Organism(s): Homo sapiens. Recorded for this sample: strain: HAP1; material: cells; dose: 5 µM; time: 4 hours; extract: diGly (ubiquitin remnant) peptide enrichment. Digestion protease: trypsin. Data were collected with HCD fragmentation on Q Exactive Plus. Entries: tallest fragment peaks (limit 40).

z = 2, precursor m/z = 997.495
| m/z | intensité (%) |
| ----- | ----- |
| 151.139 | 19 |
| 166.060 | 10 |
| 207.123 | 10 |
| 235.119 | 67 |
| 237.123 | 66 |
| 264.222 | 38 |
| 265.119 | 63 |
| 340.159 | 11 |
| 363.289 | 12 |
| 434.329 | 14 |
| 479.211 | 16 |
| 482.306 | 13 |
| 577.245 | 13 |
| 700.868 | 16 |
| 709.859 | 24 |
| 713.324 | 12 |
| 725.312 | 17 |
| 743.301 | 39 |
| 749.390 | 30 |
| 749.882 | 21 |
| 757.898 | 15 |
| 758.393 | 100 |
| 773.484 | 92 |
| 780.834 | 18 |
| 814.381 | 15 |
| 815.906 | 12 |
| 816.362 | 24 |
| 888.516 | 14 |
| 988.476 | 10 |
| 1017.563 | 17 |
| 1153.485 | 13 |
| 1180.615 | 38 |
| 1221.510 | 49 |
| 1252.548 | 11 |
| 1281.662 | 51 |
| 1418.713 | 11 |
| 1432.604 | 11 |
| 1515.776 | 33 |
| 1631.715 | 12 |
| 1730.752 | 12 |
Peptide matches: {"TYVDPHTYEDPNQAVLK[Label:2H(4)]": "very strong"}
Modified residues: a SILAC label on K17
Molecular formula: C89H128[2H]4N22O30
Share of listed intensity explained: 91%
Cleavages seen: 14 of 16
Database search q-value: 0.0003
Taxon: Homo sapiens
Order not shown by the fragments: T1-Y2, P11-N12
Assigned peaks: y1 +K[Label:2H(4)] 151.139 | y2 +L 264.222 | y3 +V 363.289 | y4 +A 434.329 | y7 +PNQ 773.484 | y8 +D 888.516 | y9 +E 1017.563 | y10 +Y 1180.615 | y11 +T 1281.662 | y12 +H 1418.713 | y12^2 709.859 | y13 +P 1515.776 | y13^2 758.393 | y14^2 +D 815.906 | b2 +TY 265.119 | b4 +VD 479.211 | b6 +PH 713.324 | b7 +T 814.381 | b10 +YED 1221.510 | b12 +PN 1432.604 | b13^2 +Q 780.834 | b14 +A 1631.715 | b14^2 816.362 | b15 +V 1730.752 | y12-18^2 700.868 | y13-18^2 749.390 | y13-17^2 749.882 | a2 237.123 | precursor-18^2 988.476 | int(PH-28) 207.123 | int(PH) 235.119 | int(PNQ) 340.159 | int(PHTYED) 743.301